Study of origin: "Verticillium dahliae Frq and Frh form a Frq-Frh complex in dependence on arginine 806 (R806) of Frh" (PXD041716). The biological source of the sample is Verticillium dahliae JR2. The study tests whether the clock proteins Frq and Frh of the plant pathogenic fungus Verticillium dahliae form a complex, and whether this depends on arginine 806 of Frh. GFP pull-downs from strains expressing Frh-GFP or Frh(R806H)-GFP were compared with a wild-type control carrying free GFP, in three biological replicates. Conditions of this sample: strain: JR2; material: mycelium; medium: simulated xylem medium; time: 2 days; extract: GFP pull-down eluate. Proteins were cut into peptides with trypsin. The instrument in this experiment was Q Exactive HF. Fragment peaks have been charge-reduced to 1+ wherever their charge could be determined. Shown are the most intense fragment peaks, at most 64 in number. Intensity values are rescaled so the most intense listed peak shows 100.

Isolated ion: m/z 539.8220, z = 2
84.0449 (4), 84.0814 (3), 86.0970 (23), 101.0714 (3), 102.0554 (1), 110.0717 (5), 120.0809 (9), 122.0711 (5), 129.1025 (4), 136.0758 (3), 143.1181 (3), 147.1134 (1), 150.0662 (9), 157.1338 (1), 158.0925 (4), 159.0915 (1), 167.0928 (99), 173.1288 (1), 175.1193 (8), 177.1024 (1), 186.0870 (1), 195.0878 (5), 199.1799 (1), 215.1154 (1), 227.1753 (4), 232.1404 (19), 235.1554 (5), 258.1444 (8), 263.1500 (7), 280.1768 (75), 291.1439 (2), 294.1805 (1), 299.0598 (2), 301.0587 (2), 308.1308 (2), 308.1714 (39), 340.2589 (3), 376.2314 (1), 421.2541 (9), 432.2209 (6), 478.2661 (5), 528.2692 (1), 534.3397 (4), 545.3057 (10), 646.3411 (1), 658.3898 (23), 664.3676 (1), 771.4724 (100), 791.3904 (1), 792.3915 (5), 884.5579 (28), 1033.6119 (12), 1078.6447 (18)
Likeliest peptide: [+57.0215]-HIILLAEGR - low, 60%; or H[+57.0215]IILLAEGR - very low, 30%
Protein's organism: Verticillium dahliae
Explained peaks, taking the likeliest candidate:
immonium E-H2O 84.0449
immonium L/I 86.0970
immonium E 102.0554
immonium H 110.0717
y1-NH3 158.0925
a1 167.0928
y1 175.1193
b1 195.0878
internal II-CO 199.1799
y2-NH3 215.1154
internal II 227.1753
y2 232.1404
a2 280.1768
b2 308.1714
internal IIL 340.2589
b3 421.2541
y4 432.2209
b4 534.3397
y5 545.3057
y6 658.3898
y7 771.4724
y8 884.5579
p 1078.6447